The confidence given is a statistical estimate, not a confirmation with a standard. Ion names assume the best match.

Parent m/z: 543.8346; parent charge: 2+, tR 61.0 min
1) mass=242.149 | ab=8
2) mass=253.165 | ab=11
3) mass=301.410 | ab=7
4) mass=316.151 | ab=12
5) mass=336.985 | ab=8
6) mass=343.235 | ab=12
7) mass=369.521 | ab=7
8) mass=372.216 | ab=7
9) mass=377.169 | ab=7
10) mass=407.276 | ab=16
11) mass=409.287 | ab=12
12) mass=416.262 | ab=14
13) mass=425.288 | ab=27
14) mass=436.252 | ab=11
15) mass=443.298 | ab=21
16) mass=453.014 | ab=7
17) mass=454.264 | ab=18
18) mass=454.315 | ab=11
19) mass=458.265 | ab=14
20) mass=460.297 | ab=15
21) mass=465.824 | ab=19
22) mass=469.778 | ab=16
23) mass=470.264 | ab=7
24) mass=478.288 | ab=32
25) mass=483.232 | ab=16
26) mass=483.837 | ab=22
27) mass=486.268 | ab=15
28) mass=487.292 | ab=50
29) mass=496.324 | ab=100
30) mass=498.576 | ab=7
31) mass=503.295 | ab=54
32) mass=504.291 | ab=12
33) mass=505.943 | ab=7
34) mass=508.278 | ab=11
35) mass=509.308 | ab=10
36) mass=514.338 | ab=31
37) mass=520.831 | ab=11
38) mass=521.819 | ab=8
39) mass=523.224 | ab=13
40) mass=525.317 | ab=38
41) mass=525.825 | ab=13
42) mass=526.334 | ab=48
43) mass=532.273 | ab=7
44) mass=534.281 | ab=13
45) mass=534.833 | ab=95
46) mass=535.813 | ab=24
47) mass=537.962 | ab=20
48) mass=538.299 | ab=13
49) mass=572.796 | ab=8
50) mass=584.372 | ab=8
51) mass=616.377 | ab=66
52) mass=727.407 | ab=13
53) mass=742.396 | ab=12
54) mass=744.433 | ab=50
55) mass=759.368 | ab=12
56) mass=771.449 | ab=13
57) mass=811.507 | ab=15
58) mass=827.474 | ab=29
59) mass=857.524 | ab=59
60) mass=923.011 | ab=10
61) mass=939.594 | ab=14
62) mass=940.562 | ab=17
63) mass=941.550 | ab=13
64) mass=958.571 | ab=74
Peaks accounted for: y(2)-H2O (242.15); b(3) (343.24); y(3) (416.26); b(4)-NH3 (454.26); b(8)-NH3²⁺ (469.78); b(8)²⁺ (478.29); y(4)-NH3 (486.27); y(4) (503.30); precursor-H2O²⁺ (534.83); b(5) (584.37); y(5) (616.38); y(6)-NH3 (727.41); y(6) (744.43); y(7) (857.52); y(8)-H2O (940.56); y(8)-NH3 (941.55); y(8) (958.57)
Leading candidate: KTLQLSRQL, firm
Molecular formula: C47H87N15O14; Theoretical neutral mass: 1085.6557 Da; Intensity explained: 41%; Bond coverage: 7 of 8; Protein match: G-protein-signaling modulator 1 (GPSM1, Q86YR5); Protein positions: 274-282; Taxon: Homo sapiens; Precursor neutral mass: 1085.655 Da; Order not shown by the fragments: R7-Q8

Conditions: Source species: Homo sapiens. Sample conditions: material: peripheral blood mononuclear cells; clinical group: acute myeloid leukemia; extract: HLA-bound peptides (immunoprecipitation). Which protease was used? None; the peptides were measured undigested. Fragmented by CID.